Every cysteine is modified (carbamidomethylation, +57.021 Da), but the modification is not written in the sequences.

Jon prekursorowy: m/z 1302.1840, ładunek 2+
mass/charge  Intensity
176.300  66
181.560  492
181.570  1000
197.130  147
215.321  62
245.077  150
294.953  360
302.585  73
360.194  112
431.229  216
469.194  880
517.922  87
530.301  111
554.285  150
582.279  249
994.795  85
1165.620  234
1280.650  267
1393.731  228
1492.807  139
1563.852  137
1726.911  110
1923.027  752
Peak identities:
197.130 → a2
245.077 → internal-ED
360.194 → internal-PVY
431.229 → internal-PVYA
469.194 → b4
530.301 → internal-PVYAV
554.285 → a5
582.279 → b5
1165.620 → y9
1280.650 → y10
1393.731 → y11
1492.807 → y12
1563.852 → y13
1726.911 → y14
1923.027 → y16
Assignment: (-17.03)-QIEDLVPVYAVLDYTNSEIIK(+42.01)R
Posterior probability: 90%
Also possible: none found
Modified residues: cyclisation to pyroglutamate on the N-terminus and acetylation on K21
Elemental formula: C119H187N27O38
Mass error: +0.2 ppm
Matched intensity: 64%
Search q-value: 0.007
From protein: Acetolactate synthase small subunit, mitochondrial (ILV6, P25605)
Observed mass: 2602.353 Da
Order taken from the database: Q1-D4, P7-V8, Y14-R22

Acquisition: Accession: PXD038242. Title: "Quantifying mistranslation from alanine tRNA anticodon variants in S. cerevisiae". Origin (species): Saccharomyces cerevisiae. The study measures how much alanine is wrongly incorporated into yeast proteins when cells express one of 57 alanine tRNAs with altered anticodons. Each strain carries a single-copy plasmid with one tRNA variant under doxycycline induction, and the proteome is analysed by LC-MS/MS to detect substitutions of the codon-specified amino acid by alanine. Sample conditions: material: cells; medium: medium lacking leucine and uracil. Enzymatic digestion was performed using trypsin. Fragmentation: HCD; instrument: Orbitrap Eclipse.